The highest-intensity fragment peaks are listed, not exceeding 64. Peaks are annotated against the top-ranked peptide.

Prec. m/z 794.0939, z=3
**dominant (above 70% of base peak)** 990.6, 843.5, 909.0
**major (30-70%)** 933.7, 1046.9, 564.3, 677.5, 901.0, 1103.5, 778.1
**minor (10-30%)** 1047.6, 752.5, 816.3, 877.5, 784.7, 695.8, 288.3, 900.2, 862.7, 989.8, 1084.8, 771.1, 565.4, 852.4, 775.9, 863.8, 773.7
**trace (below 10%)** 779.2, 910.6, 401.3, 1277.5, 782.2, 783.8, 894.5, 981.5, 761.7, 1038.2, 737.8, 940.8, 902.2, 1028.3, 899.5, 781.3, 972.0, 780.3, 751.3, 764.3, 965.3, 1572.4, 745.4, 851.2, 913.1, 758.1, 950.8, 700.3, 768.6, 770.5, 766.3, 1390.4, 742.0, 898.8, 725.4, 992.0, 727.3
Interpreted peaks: 288.3 (y2 +IR) | 401.3 (y3 +L) | 564.3 (y4 +Y) | 677.5 (y5 +L) | 877.5 (y7 +SI) | 990.6 (y8 +L) | 862.7 (y14^2) | 1028.3 (y17^2 +DTD) | 1084.8 (y18^2 +I) | 1047.6 (b9) | 1277.5 (b11 +DD) | 695.8 (b12^2 +I) | 752.5 (b13^2 +L) | 852.4 (b15^2 +SI) | 909.0 (b16^2 +L) | 1046.9 (b18^2 +YL) | 900.2 (b16-18^2) | 981.5 (b17-18^2) | 1038.2 (b18-18^2) | 843.5 (b15-18^2 or b8-18) | 1103.5 (b19^2 or y9) | 565.4 (y4 13C)
Top hit: VIIDTDM[+15.9949]GWDDILSILYLIR (prob. 85%) / VIIDTDMGW[+15.9949]DDILSILYLIR (prob. 15%)
Elemental formula: C109H174N24O33S
Intensity explained: 60%
Cleavages seen: 11 of 19
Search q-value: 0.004

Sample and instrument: The study's record names Bathymodiolus thermophilus and Bathymodiolus azoricus. The protein sample was treated with trypsin for digestion. MS2 resolution: low (0.5 m/z tolerance).